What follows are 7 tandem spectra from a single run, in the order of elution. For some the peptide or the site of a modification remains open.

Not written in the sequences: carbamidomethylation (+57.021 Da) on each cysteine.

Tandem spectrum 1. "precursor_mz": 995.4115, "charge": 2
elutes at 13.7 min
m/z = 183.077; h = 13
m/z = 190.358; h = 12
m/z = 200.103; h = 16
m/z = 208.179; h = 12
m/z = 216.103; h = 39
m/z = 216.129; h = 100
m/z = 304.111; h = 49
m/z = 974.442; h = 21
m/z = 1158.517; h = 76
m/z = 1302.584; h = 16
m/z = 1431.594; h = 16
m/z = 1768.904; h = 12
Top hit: AQDEDEGSPSPEQSEQEK
Probability correct: 0.60
Precursor neutral mass: 1988.808 Da
Matched peaks:
m/z = 183.077; h = 13; label = b(2)-NH3
m/z = 190.358; h = 12; label = ?
m/z = 200.103; h = 16; label = b(2)
m/z = 208.179; h = 12; label = ?
m/z = 216.103; h = 39; label = ?
m/z = 216.129; h = 100; label = ?
m/z = 304.111; h = 49; label = ?
m/z = 974.442; h = 21; label = y(8)
m/z = 1158.517; h = 76; label = y(10)
m/z = 1302.584; h = 16; label = y(12)
m/z = 1431.594; h = 16; label = ?
m/z = 1768.904; h = 12; label = ?

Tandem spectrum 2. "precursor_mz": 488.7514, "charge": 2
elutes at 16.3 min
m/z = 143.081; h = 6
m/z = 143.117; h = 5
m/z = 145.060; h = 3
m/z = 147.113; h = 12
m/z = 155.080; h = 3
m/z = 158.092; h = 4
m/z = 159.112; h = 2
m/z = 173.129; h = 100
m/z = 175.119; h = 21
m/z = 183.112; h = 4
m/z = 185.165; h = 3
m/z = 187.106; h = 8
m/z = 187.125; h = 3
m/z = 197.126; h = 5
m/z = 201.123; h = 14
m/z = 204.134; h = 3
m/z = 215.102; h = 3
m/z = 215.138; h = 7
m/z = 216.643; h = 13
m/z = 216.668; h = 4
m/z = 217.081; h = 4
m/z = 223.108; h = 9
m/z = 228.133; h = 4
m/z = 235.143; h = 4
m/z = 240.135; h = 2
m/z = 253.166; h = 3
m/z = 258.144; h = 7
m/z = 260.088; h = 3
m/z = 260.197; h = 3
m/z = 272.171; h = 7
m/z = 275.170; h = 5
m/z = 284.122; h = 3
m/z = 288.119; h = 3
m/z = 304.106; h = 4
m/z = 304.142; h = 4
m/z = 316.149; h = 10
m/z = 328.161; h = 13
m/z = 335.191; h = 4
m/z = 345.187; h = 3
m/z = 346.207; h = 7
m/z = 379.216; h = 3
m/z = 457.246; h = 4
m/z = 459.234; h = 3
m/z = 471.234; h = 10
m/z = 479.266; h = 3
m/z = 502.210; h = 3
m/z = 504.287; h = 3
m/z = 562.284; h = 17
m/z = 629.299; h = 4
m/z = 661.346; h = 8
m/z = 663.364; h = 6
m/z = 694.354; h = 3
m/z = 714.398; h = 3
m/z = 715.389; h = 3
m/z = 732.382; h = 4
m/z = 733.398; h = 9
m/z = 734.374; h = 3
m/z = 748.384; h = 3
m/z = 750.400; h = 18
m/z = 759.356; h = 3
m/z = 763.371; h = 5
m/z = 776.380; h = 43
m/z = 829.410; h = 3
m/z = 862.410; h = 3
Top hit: SIDVSEAQK
Probability correct: 0.99
Elemental formula: C40H69N11O17 | Precursor neutral mass: 975.488 Da
Matched peaks:
m/z = 143.081; h = 6; label = ?
m/z = 143.117; h = 5; label = ?
m/z = 145.060; h = 3; label = ?
m/z = 147.113; h = 12; label = y(1)
m/z = 155.080; h = 3; label = ?
m/z = 158.092; h = 4; label = ?
m/z = 159.112; h = 2; label = internal VS-CO
m/z = 173.129; h = 100; label = a(2)
m/z = 175.119; h = 21; label = ?
m/z = 183.112; h = 4; label = b(2)-H2O
m/z = 185.165; h = 3; label = ?
m/z = 187.106; h = 8; label = internal VS
m/z = 187.125; h = 3; label = ?
m/z = 197.126; h = 5; label = ?
m/z = 201.123; h = 14; label = b(2)
m/z = 204.134; h = 3; label = ?
m/z = 215.102; h = 3; label = internal DV
m/z = 215.138; h = 7; label = ?
m/z = 216.643; h = 13; label = ?
m/z = 216.668; h = 4; label = ?
m/z = 217.081; h = 4; label = internal SE
m/z = 223.108; h = 9; label = ?
m/z = 228.133; h = 4; label = ?
m/z = 235.143; h = 4; label = ?
m/z = 240.135; h = 2; label = ?
m/z = 253.166; h = 3; label = ?
m/z = 258.144; h = 7; label = y(2)-NH3
m/z = 260.088; h = 3; label = ?
m/z = 260.197; h = 3; label = ?
m/z = 272.171; h = 7; label = ?
m/z = 275.170; h = 5; label = y(2)
m/z = 284.122; h = 3; label = ?
m/z = 288.119; h = 3; label = internal SEA
m/z = 304.106; h = 4; label = ?
m/z = 304.142; h = 4; label = ?
m/z = 316.149; h = 10; label = b(3)
m/z = 328.161; h = 13; label = ?
m/z = 335.191; h = 4; label = ?
m/z = 345.187; h = 3; label = ?
m/z = 346.207; h = 7; label = y(3)
m/z = 379.216; h = 3; label = ?
m/z = 457.246; h = 4; label = y(4)-H2O
m/z = 459.234; h = 3; label = ?
m/z = 471.234; h = 10; label = ?
m/z = 479.266; h = 3; label = ?
m/z = 502.210; h = 3; label = ?
m/z = 504.287; h = 3; label = ?
m/z = 562.284; h = 17; label = y(5)
m/z = 629.299; h = 4; label = ?
m/z = 661.346; h = 8; label = y(6)
m/z = 663.364; h = 6; label = ?
m/z = 694.354; h = 3; label = ?
m/z = 714.398; h = 3; label = ?
m/z = 715.389; h = 3; label = ?
m/z = 732.382; h = 4; label = ?
m/z = 733.398; h = 9; label = ?
m/z = 734.374; h = 3; label = ?
m/z = 748.384; h = 3; label = ?
m/z = 750.400; h = 18; label = ?
m/z = 759.356; h = 3; label = y(7)-NH3
m/z = 763.371; h = 5; label = ?
m/z = 776.380; h = 43; label = y(7)
m/z = 829.410; h = 3; label = ?
m/z = 862.410; h = 3; label = ?
Another precursor seems to contribute: AGVSTNISTK [z=2] - 228.133 b(3); 335.191 y(3); 663.364 y(6); 750.400 y(7)

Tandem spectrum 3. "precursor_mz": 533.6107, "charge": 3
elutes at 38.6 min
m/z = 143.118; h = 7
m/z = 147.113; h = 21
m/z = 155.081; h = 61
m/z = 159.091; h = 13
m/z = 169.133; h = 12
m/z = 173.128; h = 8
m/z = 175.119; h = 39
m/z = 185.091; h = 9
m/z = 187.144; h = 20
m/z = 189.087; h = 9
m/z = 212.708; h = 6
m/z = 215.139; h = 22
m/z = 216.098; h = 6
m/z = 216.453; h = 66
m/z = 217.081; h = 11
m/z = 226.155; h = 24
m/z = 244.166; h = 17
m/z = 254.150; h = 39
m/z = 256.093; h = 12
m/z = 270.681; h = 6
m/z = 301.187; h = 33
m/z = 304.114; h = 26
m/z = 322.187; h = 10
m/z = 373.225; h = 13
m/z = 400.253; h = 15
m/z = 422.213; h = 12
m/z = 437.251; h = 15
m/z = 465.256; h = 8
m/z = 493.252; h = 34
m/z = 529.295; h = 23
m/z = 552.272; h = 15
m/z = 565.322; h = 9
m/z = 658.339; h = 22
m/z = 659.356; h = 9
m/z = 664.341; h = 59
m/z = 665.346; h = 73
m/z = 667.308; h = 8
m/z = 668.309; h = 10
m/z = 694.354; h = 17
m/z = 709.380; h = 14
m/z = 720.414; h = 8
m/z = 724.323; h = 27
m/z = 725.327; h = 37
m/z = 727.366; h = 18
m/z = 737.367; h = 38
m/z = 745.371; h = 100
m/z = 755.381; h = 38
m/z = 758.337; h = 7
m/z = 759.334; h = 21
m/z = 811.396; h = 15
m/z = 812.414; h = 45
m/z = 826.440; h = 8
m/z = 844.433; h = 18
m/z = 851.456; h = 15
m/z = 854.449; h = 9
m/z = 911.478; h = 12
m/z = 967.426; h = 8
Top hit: EGPRAPFVSEEVGPK
Probability correct: 0.99
Elemental formula: C71H111N19O23 | Precursor neutral mass: 1597.810 Da
Matched peaks:
m/z = 143.118; h = 7; label = ?
m/z = 147.113; h = 21; label = y(1)
m/z = 155.081; h = 61; label = ?
m/z = 159.091; h = 13; label = ?
m/z = 169.133; h = 12; label = ?
m/z = 173.128; h = 8; label = ?
m/z = 175.119; h = 39; label = ?
m/z = 185.091; h = 9; label = ?
m/z = 187.144; h = 20; label = ?
m/z = 189.087; h = 9; label = ?
m/z = 212.708; h = 6; label = ?
m/z = 215.139; h = 22; label = ?
m/z = 216.098; h = 6; label = ?
m/z = 216.453; h = 66; label = ?
m/z = 217.081; h = 11; label = ?
m/z = 226.155; h = 24; label = y(2)-H2O
m/z = 244.166; h = 17; label = y(2)
m/z = 254.150; h = 39; label = internal VGP
m/z = 256.093; h = 12; label = ?
m/z = 270.681; h = 6; label = ?
m/z = 301.187; h = 33; label = y(3)
m/z = 304.114; h = 26; label = ?
m/z = 322.187; h = 10; label = ?
m/z = 373.225; h = 13; label = ?
m/z = 400.253; h = 15; label = y(4)
m/z = 422.213; h = 12; label = b(4)-H2O
m/z = 437.251; h = 15; label = ?
m/z = 465.256; h = 8; label = ?
m/z = 493.252; h = 34; label = b(5)-H2O
m/z = 529.295; h = 23; label = y(5)
m/z = 552.272; h = 15; label = ?
m/z = 565.322; h = 9; label = ?
m/z = 658.339; h = 22; label = y(6)
m/z = 659.356; h = 9; label = ?
m/z = 664.341; h = 59; label = ?
m/z = 665.346; h = 73; label = ?
m/z = 667.308; h = 8; label = ?
m/z = 668.309; h = 10; label = ?
m/z = 694.354; h = 17; label = ?
m/z = 709.380; h = 14; label = ?
m/z = 720.414; h = 8; label = ?
m/z = 724.323; h = 27; label = ?
m/z = 725.327; h = 37; label = ?
m/z = 727.366; h = 18; label = y(7)-H2O
m/z = 737.367; h = 38; label = b(7)-H2O
m/z = 745.371; h = 100; label = y(7)
m/z = 755.381; h = 38; label = b(7)
m/z = 758.337; h = 7; label = ?
m/z = 759.334; h = 21; label = ?
m/z = 811.396; h = 15; label = ?
m/z = 812.414; h = 45; label = ?
m/z = 826.440; h = 8; label = ?
m/z = 844.433; h = 18; label = y(8)
m/z = 851.456; h = 15; label = ?
m/z = 854.449; h = 9; label = b(8)
m/z = 911.478; h = 12; label = ?
m/z = 967.426; h = 8; label = ?

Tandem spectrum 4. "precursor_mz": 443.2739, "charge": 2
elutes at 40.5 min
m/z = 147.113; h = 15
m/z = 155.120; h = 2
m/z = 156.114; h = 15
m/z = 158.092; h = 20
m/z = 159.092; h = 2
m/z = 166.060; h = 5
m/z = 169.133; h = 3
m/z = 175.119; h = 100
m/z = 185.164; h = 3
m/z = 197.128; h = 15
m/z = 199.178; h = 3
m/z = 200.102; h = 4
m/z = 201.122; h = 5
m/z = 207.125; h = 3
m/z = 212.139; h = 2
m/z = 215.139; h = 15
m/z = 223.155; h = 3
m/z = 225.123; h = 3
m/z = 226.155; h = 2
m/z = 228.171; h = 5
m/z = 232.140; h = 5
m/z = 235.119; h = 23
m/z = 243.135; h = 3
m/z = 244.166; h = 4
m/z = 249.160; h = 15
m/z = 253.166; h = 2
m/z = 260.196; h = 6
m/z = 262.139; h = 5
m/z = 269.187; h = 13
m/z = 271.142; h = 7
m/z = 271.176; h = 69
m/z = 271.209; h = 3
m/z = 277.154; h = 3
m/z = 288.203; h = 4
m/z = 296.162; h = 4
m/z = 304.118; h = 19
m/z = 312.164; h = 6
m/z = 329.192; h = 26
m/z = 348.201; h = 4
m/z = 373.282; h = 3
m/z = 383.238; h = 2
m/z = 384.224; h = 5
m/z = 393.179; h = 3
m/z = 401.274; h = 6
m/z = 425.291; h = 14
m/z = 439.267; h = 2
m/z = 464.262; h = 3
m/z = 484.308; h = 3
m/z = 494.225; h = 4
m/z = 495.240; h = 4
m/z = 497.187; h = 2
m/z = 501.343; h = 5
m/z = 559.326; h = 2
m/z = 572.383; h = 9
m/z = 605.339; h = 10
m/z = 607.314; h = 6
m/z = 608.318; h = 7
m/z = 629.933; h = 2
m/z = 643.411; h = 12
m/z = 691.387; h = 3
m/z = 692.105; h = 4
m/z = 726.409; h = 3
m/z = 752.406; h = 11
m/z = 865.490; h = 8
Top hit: ELAAQLIK
Probability correct: 0.90
Elemental formula: C40H72N10O12 | Precursor neutral mass: 884.533 Da
Matched peaks:
m/z = 147.113; h = 15; label = y(1)
m/z = 155.120; h = 2; label = ?
m/z = 156.114; h = 15; label = ?
m/z = 158.092; h = 20; label = ?
m/z = 159.092; h = 2; label = ?
m/z = 166.060; h = 5; label = ?
m/z = 169.133; h = 3; label = ?
m/z = 175.119; h = 100; label = ?
m/z = 185.164; h = 3; label = ?
m/z = 197.128; h = 15; label = ?
m/z = 199.178; h = 3; label = ?
m/z = 200.102; h = 4; label = ?
m/z = 201.122; h = 5; label = ?
m/z = 207.125; h = 3; label = ?
m/z = 212.139; h = 2; label = ?
m/z = 215.139; h = 15; label = a(2)
m/z = 223.155; h = 3; label = ?
m/z = 225.123; h = 3; label = b(2)-H2O
m/z = 226.155; h = 2; label = ?
m/z = 228.171; h = 5; label = ?
m/z = 232.140; h = 5; label = ?
m/z = 235.119; h = 23; label = ?
m/z = 243.135; h = 3; label = b(2)
m/z = 244.166; h = 4; label = ?
m/z = 249.160; h = 15; label = ?
m/z = 253.166; h = 2; label = ?
m/z = 260.196; h = 6; label = y(2)
m/z = 262.139; h = 5; label = ?
m/z = 269.187; h = 13; label = ?
m/z = 271.142; h = 7; label = ?
m/z = 271.176; h = 69; label = ?
m/z = 271.209; h = 3; label = ?
m/z = 277.154; h = 3; label = ?
m/z = 288.203; h = 4; label = ?
m/z = 296.162; h = 4; label = b(3)-H2O
m/z = 304.118; h = 19; label = ?
m/z = 312.164; h = 6; label = ?
m/z = 329.192; h = 26; label = ?
m/z = 348.201; h = 4; label = ?
m/z = 373.282; h = 3; label = y(3)
m/z = 383.238; h = 2; label = ?
m/z = 384.224; h = 5; label = ?
m/z = 393.179; h = 3; label = ?
m/z = 401.274; h = 6; label = ?
m/z = 425.291; h = 14; label = ?
m/z = 439.267; h = 2; label = ?
m/z = 464.262; h = 3; label = ?
m/z = 484.308; h = 3; label = y(4)-NH3
m/z = 494.225; h = 4; label = ?
m/z = 495.240; h = 4; label = ?
m/z = 497.187; h = 2; label = ?
m/z = 501.343; h = 5; label = y(4)
m/z = 559.326; h = 2; label = ?
m/z = 572.383; h = 9; label = y(5)
m/z = 605.339; h = 10; label = ?
m/z = 607.314; h = 6; label = ?
m/z = 608.318; h = 7; label = ?
m/z = 629.933; h = 2; label = ?
m/z = 643.411; h = 12; label = y(6)
m/z = 691.387; h = 3; label = ?
m/z = 692.105; h = 4; label = ?
m/z = 726.409; h = 3; label = ?
m/z = 752.406; h = 11; label = ?
m/z = 865.490; h = 8; label = ?

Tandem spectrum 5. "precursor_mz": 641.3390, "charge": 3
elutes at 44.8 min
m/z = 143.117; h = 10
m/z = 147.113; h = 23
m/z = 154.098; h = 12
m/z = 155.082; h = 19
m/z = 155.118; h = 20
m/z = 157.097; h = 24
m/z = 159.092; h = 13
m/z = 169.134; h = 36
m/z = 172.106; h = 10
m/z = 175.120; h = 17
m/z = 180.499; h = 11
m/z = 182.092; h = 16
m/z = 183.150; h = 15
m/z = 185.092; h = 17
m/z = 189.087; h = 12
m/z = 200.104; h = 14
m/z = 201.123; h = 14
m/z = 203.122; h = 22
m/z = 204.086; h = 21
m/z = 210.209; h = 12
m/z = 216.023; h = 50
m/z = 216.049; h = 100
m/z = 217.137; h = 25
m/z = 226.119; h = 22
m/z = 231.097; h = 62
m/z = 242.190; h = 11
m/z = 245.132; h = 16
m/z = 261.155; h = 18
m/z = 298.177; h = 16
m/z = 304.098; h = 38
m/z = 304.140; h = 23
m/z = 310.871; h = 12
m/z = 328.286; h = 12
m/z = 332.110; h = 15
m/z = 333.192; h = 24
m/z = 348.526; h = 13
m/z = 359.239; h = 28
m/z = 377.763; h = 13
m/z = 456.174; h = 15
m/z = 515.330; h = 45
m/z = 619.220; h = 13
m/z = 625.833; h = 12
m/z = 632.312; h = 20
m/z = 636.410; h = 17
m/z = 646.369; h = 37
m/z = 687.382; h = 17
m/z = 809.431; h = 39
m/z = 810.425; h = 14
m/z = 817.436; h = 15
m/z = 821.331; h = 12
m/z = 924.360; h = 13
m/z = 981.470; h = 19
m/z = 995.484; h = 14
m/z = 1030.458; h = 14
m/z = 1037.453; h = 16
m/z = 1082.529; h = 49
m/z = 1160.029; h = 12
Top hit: SPLKPLPQEDQQVEWK
Probability correct: 0.90
Elemental formula: C87H136N22O27 | Precursor neutral mass: 1920.995 Da
Matched peaks:
m/z = 143.117; h = 10; label = ?
m/z = 147.113; h = 23; label = y(1)
m/z = 154.098; h = 12; label = ?
m/z = 155.082; h = 19; label = ?
m/z = 155.118; h = 20; label = ?
m/z = 157.097; h = 24; label = a(2)
m/z = 159.092; h = 13; label = W immonium
m/z = 169.134; h = 36; label = ?
m/z = 172.106; h = 10; label = ?
m/z = 175.120; h = 17; label = ?
m/z = 180.499; h = 11; label = ?
m/z = 182.092; h = 16; label = ?
m/z = 183.150; h = 15; label = ?
m/z = 185.092; h = 17; label = b(2)
m/z = 189.087; h = 12; label = ?
m/z = 200.104; h = 14; label = ?
m/z = 201.123; h = 14; label = ?
m/z = 203.122; h = 22; label = ?
m/z = 204.086; h = 21; label = ?
m/z = 210.209; h = 12; label = ?
m/z = 216.023; h = 50; label = ?
m/z = 216.049; h = 100; label = ?
m/z = 217.137; h = 25; label = ?
m/z = 226.119; h = 22; label = ?
m/z = 231.097; h = 62; label = ?
m/z = 242.190; h = 11; label = ?
m/z = 245.132; h = 16; label = ?
m/z = 261.155; h = 18; label = ?
m/z = 298.177; h = 16; label = b(3)
m/z = 304.098; h = 38; label = ?
m/z = 304.140; h = 23; label = ?
m/z = 310.871; h = 12; label = ?
m/z = 328.286; h = 12; label = ?
m/z = 332.110; h = 15; label = ?
m/z = 333.192; h = 24; label = y(2)
m/z = 348.526; h = 13; label = ?
m/z = 359.239; h = 28; label = ?
m/z = 377.763; h = 13; label = ?
m/z = 456.174; h = 15; label = ?
m/z = 515.330; h = 45; label = ?
m/z = 619.220; h = 13; label = ?
m/z = 625.833; h = 12; label = ?
m/z = 632.312; h = 20; label = ?
m/z = 636.410; h = 17; label = b(6)
m/z = 646.369; h = 37; label = ?
m/z = 687.382; h = 17; label = ?
m/z = 809.431; h = 39; label = ?
m/z = 810.425; h = 14; label = ?
m/z = 817.436; h = 15; label = y(6)
m/z = 821.331; h = 12; label = ?
m/z = 924.360; h = 13; label = ?
m/z = 981.470; h = 19; label = ?
m/z = 995.484; h = 14; label = ?
m/z = 1030.458; h = 14; label = ?
m/z = 1037.453; h = 16; label = ?
m/z = 1082.529; h = 49; label = ?
m/z = 1160.029; h = 12; label = ?
Another precursor seems to contribute: QATGDYMGVALR [z=2] - 175.120 y(1); 200.104 b(2); 359.239 y(3); 515.330 y(5); 646.369 y(6); 809.431 y(7); 1082.529 y(10)

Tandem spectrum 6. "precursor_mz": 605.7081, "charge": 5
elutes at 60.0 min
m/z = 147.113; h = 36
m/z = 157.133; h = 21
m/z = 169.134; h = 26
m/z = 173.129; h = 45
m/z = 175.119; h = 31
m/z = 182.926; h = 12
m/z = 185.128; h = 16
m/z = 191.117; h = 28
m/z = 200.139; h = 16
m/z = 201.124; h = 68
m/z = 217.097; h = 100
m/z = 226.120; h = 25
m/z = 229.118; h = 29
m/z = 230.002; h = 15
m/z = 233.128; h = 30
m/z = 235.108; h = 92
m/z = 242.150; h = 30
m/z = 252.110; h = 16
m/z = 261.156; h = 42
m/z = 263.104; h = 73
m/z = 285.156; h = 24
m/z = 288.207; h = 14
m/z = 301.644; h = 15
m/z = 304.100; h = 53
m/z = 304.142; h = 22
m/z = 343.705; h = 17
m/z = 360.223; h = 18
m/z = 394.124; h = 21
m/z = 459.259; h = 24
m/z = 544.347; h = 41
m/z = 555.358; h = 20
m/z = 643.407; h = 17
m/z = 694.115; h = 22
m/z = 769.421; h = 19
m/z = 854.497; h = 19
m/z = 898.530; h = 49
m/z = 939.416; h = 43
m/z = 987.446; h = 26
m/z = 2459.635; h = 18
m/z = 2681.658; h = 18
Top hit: FDPYEHEALFHTPVEGKEPGTVALVNK
Probability correct: 0.90
Elemental formula: C139H206N34O42 | Precursor neutral mass: 3023.504 Da
Matched peaks:
m/z = 147.113; h = 36; label = y(1)
m/z = 157.133; h = 21; label = ?
m/z = 169.134; h = 26; label = ?
m/z = 173.129; h = 45; label = ?
m/z = 175.119; h = 31; label = ?
m/z = 182.926; h = 12; label = ?
m/z = 185.128; h = 16; label = ?
m/z = 191.117; h = 28; label = ?
m/z = 200.139; h = 16; label = ?
m/z = 201.124; h = 68; label = ?
m/z = 217.097; h = 100; label = ?
m/z = 226.120; h = 25; label = ?
m/z = 229.118; h = 29; label = ?
m/z = 230.002; h = 15; label = ?
m/z = 233.128; h = 30; label = ?
m/z = 235.108; h = 92; label = a(2)
m/z = 242.150; h = 30; label = ?
m/z = 252.110; h = 16; label = ?
m/z = 261.156; h = 42; label = y(2)
m/z = 263.104; h = 73; label = b(2)
m/z = 285.156; h = 24; label = ?
m/z = 288.207; h = 14; label = ?
m/z = 301.644; h = 15; label = ?
m/z = 304.100; h = 53; label = ?
m/z = 304.142; h = 22; label = ?
m/z = 343.705; h = 17; label = ?
m/z = 360.223; h = 18; label = y(3)
m/z = 394.124; h = 21; label = ?
m/z = 459.259; h = 24; label = ?
m/z = 544.347; h = 41; label = y(5)
m/z = 555.358; h = 20; label = ?
m/z = 643.407; h = 17; label = y(6)
m/z = 694.115; h = 22; label = ?
m/z = 769.421; h = 19; label = y(15)²⁺
m/z = 854.497; h = 19; label = ?
m/z = 898.530; h = 49; label = y(9)
m/z = 939.416; h = 43; label = ?
m/z = 987.446; h = 26; label = ?
m/z = 2459.635; h = 18; label = ?
m/z = 2681.658; h = 18; label = ?

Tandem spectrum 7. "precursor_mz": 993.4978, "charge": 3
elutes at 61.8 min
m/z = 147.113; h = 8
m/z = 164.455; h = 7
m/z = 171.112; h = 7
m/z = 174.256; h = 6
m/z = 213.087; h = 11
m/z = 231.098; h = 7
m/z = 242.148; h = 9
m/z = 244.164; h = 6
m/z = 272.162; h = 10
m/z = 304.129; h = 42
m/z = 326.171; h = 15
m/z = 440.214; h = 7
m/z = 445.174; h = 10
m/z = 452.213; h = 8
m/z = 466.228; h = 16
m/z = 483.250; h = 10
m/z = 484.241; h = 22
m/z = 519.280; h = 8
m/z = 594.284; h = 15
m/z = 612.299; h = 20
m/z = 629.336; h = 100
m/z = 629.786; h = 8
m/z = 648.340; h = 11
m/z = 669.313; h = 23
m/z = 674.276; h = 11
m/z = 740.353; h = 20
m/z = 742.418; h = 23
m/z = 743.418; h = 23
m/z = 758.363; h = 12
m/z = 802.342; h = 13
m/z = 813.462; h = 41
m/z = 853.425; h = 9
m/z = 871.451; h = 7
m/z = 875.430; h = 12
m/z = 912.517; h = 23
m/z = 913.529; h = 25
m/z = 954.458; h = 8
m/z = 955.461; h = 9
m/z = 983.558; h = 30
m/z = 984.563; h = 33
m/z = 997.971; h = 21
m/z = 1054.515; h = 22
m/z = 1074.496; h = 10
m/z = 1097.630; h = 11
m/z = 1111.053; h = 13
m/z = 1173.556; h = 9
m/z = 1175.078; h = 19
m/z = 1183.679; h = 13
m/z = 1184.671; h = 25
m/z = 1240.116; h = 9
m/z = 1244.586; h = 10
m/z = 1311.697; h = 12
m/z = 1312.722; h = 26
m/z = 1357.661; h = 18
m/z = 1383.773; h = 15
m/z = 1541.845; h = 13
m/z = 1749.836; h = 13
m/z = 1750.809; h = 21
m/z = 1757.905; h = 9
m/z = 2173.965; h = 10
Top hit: ETLGTQGALISGTPETTFSGRPEPVSSMK
Probability correct: 0.90
Elemental formula: C127H208N34O46S | Precursor neutral mass: 2977.472 Da
Matched peaks:
m/z = 147.113; h = 8; label = y(1)
m/z = 164.455; h = 7; label = ?
m/z = 171.112; h = 7; label = ?
m/z = 174.256; h = 6; label = ?
m/z = 213.087; h = 11; label = b(2)-H2O
m/z = 231.098; h = 7; label = b(2)
m/z = 242.148; h = 9; label = internal GAL
m/z = 244.164; h = 6; label = ?
m/z = 272.162; h = 10; label = ?
m/z = 304.129; h = 42; label = ?
m/z = 326.171; h = 15; label = b(3)-H2O
m/z = 440.214; h = 7; label = ?
m/z = 445.174; h = 10; label = ?
m/z = 452.213; h = 8; label = y(4)
m/z = 466.228; h = 16; label = ?
m/z = 483.250; h = 10; label = ?
m/z = 484.241; h = 22; label = b(5)-H2O
m/z = 519.280; h = 8; label = ?
m/z = 594.284; h = 15; label = ?
m/z = 612.299; h = 20; label = b(6)-H2O
m/z = 629.336; h = 100; label = ?
m/z = 629.786; h = 8; label = ?
m/z = 648.340; h = 11; label = y(6)
m/z = 669.313; h = 23; label = b(7)-H2O
m/z = 674.276; h = 11; label = ?
m/z = 740.353; h = 20; label = b(8)-H2O
m/z = 742.418; h = 23; label = ?
m/z = 743.418; h = 23; label = ?
m/z = 758.363; h = 12; label = b(8)
m/z = 802.342; h = 13; label = ?
m/z = 813.462; h = 41; label = ?
m/z = 853.425; h = 9; label = b(9)-H2O
m/z = 871.451; h = 7; label = b(9)
m/z = 875.430; h = 12; label = y(16)²⁺
m/z = 912.517; h = 23; label = ?
m/z = 913.529; h = 25; label = ?
m/z = 954.458; h = 8; label = y(18)²⁺
m/z = 955.461; h = 9; label = ?
m/z = 983.558; h = 30; label = ?
m/z = 984.563; h = 33; label = ?
m/z = 997.971; h = 21; label = y(19)²⁺
m/z = 1054.515; h = 22; label = y(20)²⁺
m/z = 1074.496; h = 10; label = ?
m/z = 1097.630; h = 11; label = ?
m/z = 1111.053; h = 13; label = y(21)²⁺
m/z = 1173.556; h = 9; label = ?
m/z = 1175.078; h = 19; label = y(23)²⁺
m/z = 1183.679; h = 13; label = ?
m/z = 1184.671; h = 25; label = ?
m/z = 1240.116; h = 9; label = ?
m/z = 1244.586; h = 10; label = ?
m/z = 1311.697; h = 12; label = ?
m/z = 1312.722; h = 26; label = ?
m/z = 1357.661; h = 18; label = ?
m/z = 1383.773; h = 15; label = ?
m/z = 1541.845; h = 13; label = ?
m/z = 1749.836; h = 13; label = y(16)
m/z = 1750.809; h = 21; label = ?
m/z = 1757.905; h = 9; label = ?
m/z = 2173.965; h = 10; label = ?
Another precursor seems to contribute: MPSESAAQSLAVALPASQAR [z=2] - 445.174 b(4); 629.336 y(6); 674.276 b(7); 742.418 y(7); 912.517 y(9); 983.558 y(10); 1183.679 y(12)

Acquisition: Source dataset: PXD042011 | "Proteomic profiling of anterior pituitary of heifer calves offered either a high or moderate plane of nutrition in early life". Source species: Bos taurus. The sample: material: anterior pituitary; time: 21 weeks of age. Proteins were subjected to digestion with trypsin. MS instrument: Q Exactive HF | fragmentation: HCD.